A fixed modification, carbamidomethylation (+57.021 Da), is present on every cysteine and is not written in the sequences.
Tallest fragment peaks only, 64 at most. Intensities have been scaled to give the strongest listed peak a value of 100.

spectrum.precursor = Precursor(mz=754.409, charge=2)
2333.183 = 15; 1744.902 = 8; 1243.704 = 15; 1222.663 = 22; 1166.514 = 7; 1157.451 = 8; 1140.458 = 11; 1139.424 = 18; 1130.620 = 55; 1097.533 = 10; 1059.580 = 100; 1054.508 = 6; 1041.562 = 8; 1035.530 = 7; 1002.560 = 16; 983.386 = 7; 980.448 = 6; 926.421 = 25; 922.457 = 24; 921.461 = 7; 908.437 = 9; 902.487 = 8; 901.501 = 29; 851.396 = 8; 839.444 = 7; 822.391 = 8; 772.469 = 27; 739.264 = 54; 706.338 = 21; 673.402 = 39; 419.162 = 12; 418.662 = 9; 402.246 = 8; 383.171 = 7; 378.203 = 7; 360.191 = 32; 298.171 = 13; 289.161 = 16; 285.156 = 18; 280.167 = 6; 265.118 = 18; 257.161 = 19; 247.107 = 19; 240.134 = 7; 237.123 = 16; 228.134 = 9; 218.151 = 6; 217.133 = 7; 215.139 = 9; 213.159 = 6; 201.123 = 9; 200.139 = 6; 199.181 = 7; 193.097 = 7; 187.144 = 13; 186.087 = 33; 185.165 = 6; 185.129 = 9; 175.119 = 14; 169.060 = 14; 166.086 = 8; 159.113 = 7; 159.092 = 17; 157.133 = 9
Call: none found
Observed mass: 1506.803 Da

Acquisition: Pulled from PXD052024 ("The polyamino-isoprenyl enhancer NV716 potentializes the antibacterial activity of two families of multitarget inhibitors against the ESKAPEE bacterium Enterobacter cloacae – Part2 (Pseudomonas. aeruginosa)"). The biological source of the sample is Pseudomonas aeruginosa BWHPSA046. Conditions of this sample: strain: PAO1; material: total cell lysate; extract: streptavidin enrichment of desthiobiotin-clicked proteins. Peptides were generated by digestion with trypsin. Measured on Q Exactive Plus. Peaks come from MaxQuant's processed lists, in which most multiply charged fragments are given as 1+.